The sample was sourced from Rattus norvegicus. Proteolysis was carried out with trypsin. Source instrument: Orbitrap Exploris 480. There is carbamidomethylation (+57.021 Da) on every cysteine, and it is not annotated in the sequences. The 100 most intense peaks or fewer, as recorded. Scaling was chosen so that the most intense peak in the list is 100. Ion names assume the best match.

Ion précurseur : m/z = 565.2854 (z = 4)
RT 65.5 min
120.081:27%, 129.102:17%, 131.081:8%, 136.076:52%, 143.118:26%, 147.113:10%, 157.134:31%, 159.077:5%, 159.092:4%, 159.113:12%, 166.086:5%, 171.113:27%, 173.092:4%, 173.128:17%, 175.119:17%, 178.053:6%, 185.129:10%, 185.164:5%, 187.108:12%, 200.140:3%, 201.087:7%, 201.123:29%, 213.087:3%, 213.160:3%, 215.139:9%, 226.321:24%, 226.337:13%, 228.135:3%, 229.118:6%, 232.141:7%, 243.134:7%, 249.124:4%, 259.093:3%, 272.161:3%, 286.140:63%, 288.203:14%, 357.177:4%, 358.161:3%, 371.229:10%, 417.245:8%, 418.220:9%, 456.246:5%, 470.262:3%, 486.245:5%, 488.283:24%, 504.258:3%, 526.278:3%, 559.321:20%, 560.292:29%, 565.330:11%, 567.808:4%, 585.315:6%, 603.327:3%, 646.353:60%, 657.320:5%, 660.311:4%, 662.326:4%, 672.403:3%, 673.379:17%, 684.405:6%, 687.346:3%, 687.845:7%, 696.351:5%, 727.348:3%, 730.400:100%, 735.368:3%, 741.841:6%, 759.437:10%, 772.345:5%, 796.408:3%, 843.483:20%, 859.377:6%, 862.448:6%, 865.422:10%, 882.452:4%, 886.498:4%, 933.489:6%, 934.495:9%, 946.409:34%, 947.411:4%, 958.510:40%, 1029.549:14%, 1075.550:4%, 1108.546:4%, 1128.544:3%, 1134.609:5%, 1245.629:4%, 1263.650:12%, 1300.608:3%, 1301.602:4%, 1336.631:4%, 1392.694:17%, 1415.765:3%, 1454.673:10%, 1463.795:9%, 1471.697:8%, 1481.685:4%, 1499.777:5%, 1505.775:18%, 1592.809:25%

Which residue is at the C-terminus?
Arginine, R.

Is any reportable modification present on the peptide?
Negative.

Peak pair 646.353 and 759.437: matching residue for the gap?
Gap: 113.084 | Match: leucine or isoleucine (L/I) | Residue mass: 113.084

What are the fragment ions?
[(175.119, "y1 +R"), (288.203, "y2 +L"), (417.245, "y3 +E"), (488.283, "y4 +A"), (559.321, "y5 +A"), (646.353, "y6 +S"), (759.437, "y7 +I"), (201.087, "b2 +EA"), (504.258, "b4 +FR"), (603.327, "b5 +V"), (865.422, "b7 +FD"), (1108.546, "b9 +KD"), (1336.631, "b12 +GNG"), (1075.550, "y10-H2O"), (486.245, "b4-H2O"), (585.315, "b5-H2O"), (660.311, "b12-NH3²⁺"), (1481.685, "b13-H2O"), (741.841, "b13-NH3²⁺"), (173.092, "a2"), (272.161, "internal ISA"), (120.081, "imm F"), (136.076, "imm Y")]

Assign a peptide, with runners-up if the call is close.
EAFRVFDKDGNGYISAAELR - 0.99
Looks chimeric with: VADIGLAAWGR, 2+, precursor 564.81. Ions: b2 171.113, y2 232.141, b3 286.140, y3 418.220, b5 456.246, y5 560.292, y6 673.379, y7 730.400, y8 843.483, y9 958.510, y10 1029.549